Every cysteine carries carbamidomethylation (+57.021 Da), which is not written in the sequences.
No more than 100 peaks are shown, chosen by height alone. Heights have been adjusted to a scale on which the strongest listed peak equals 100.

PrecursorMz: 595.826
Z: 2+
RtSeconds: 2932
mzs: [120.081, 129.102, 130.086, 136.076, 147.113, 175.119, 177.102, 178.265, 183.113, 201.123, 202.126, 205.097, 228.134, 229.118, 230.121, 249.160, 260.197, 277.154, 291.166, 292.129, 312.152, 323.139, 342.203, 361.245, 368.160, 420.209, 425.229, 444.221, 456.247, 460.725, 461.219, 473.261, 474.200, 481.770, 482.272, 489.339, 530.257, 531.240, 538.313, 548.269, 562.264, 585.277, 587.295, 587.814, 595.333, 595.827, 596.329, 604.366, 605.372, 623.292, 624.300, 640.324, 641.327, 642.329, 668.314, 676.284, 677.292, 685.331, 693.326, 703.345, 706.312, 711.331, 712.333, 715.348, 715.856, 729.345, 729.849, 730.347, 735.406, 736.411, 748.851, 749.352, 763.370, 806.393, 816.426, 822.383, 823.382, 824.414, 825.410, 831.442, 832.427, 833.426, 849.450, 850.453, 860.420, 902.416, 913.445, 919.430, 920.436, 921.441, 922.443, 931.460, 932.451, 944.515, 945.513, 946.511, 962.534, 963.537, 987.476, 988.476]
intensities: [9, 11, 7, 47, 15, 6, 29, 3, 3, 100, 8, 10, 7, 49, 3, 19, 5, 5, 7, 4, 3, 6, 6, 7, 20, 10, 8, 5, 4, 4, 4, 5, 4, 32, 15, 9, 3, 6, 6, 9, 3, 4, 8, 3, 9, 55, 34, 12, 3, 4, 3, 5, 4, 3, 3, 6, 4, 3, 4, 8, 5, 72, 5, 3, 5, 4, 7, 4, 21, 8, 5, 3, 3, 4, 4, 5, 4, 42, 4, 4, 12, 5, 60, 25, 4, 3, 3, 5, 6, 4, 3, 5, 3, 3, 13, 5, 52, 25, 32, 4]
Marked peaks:
147.113,y1 +K
260.197,y2 +L
361.245,y3 +T
489.339,y4 +K
604.366,y5 +D
735.406,y6 +M
849.450,y7 +N
425.229,y7++
962.534,y8 +L
481.770,y8++
538.313,y9++ +I
229.118,b2 +DI
342.203,b3 +L
456.247,b4 +N
931.460,b8
129.102,y1-H2O
130.086,y1-NH3
831.442,y7-H2O
832.427,y7-NH3
944.515,y8-H2O
945.513,y8-NH3
473.261,y8-NH3++
913.445,b8-H2O
201.123,a2
595.827,p++
228.134,LN internal
474.200,LNMD internal
202.126,a2 isotope
230.121,b2 isotope
482.272,y8++ isotope
596.329,p++ isotope
605.372,y5 isotope
736.411,y6 isotope
833.426,y7-NH3 isotope
850.453,y7 isotope
946.511,y8-NH3 isotope
963.537,y8 isotope
Top candidate: DILNMDKTLK (99%)
PTMs: none; Chemical formula: C51H91N13O17S; Monoisotopic mass: 1189.6377 Da; Share of listed intensity explained: 55%; Protein match: Carbamoyl-phosphate synthase [ammonia], mitochondrial (Cps1, Q8C196); Residues: 883-892
Probably co-isolated: GFYIYQEGSK [z=2] - b2 205.097, y3 291.166, b3 368.160, y4 420.209, y5 548.269, y6 711.331, y7 824.414, y8 987.476

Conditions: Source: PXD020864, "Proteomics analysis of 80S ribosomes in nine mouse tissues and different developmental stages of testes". The sample material stems from Mus musculus. Enzymatic digestion was performed using trypsin. Acquisition: HCD on Orbitrap Fusion Lumos.